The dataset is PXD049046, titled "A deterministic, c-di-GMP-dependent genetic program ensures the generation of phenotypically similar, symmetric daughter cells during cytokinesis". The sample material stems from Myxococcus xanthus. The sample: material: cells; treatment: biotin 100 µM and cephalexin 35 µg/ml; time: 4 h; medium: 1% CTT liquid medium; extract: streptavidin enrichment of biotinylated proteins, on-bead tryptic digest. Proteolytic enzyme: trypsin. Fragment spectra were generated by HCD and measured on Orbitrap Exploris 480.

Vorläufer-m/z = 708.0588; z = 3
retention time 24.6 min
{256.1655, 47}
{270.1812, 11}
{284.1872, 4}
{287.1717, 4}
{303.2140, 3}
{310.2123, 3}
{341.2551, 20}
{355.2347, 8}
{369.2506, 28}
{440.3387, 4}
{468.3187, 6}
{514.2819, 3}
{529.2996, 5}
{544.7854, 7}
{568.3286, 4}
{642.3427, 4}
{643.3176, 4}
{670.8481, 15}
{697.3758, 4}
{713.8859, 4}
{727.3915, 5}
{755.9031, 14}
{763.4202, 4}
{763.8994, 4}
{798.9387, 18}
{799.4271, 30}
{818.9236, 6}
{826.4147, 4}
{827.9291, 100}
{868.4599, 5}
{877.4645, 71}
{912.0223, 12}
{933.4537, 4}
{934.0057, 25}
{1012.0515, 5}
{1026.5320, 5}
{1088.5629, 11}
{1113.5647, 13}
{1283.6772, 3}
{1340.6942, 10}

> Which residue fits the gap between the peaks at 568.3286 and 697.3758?
The interval measures 129.0472 and matches glutamate (E), residue mass 129.0426.

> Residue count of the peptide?
21 residues long.

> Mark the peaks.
[(303.2140, "y2"), (568.3286, "y4"), (697.3758, "y5"), (826.4147, "y6"), (1026.5320, "y8"), (1113.5647, "y9"), (1283.6772, "y11"), (642.3427, "y11^2+"), (1340.6942, "y12"), (670.8481, "y12^2+"), (727.3915, "y13^2+"), (755.9031, "y14^2+"), (827.9291, "y16^2+"), (877.4645, "y17^2+"), (934.0057, "y18^2+"), (1012.0515, "y20^2+"), (256.1655, "b3"), (369.2506, "b4"), (468.3187, "b5"), (818.9236, "y16-H2O^2+"), (868.4599, "y17-H2O^2+"), (341.2551, "a4"), (270.1812, "internal GVI")]

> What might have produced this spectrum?
VGVIVGSGIGGISSLEEQHRK [0.99]

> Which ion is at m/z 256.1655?
The peak at m/z 256.1655 is b3: the first 3 residues (VGV), charge 1+.

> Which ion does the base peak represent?
m/z 827.9291 is identified as y16^2+, representing the last 16 residues (GSGIGGISSLEEQHRK), charge 2+.

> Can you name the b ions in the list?
b3, b4 and b5.

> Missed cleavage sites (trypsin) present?
Cleavage did not occur after R20; the total is 1.